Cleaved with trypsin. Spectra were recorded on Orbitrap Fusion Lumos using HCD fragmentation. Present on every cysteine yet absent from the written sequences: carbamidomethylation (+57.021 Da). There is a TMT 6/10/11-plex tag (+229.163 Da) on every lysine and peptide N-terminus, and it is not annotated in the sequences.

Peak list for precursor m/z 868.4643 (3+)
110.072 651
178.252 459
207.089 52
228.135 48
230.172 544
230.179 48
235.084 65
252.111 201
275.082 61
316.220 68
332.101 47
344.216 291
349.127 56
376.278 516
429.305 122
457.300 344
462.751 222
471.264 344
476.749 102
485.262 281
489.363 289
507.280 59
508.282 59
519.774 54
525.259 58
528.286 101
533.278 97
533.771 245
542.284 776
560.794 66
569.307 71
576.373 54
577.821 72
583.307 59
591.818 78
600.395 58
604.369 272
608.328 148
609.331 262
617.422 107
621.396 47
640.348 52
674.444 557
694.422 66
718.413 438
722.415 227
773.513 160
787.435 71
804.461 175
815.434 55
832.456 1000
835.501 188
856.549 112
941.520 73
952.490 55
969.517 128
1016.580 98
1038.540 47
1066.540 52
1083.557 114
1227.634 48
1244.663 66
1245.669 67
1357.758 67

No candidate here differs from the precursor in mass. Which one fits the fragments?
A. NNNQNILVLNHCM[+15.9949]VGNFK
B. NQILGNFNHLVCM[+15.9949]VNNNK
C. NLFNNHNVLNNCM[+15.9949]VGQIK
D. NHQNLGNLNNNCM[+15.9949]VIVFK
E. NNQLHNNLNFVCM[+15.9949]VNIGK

Which one? C, NLFNNHNVLNNCM[+15.9949]VGQIK. b and y ions matched in the spectrum: 4 for A, 6 for B, 15 for C, 3 for D and 4 for E.

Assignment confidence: very strong, 99%
Identified fragments:
* 110.072 = imm(H)
* 228.135 = internal-LN
* 230.172 = intact tag
* 252.111 = internal-NH
* 275.082 = internal-NC
* 316.220 = a1
* 344.216 = b1
* 376.278 = y1
* 429.305 = a2
* 457.300 = b2
* 476.749 = b6-NH3^2
* 485.262 = b6^2
* 489.363 = y2
* 533.278 = b7-H2O^2
* 533.771 = b7-NH3^2
* 542.284 = b7^2
* 576.373 = a3
* 583.307 = b8-NH3^2
* 591.818 = b8^2
* 600.395 = y3-NH3
* 604.369 = b3
* 617.422 = y3
* 674.444 = y4
* 718.413 = b4
* 773.513 = y5
* 804.461 = a5
* 815.434 = b5-NH3
* 832.456 = b5
* 856.549 = y6-CH4SO
* 941.520 = a6
* 952.490 = b6-NH3
* 969.517 = b6
* 1016.580 = y7-CH4SO
* 1066.540 = b7-NH3
* 1083.557 = b7
* 1244.663 = y9-CH4SO
* 1245.669 = y9-CH4SO 13C
* 1357.758 = y10-CH4SO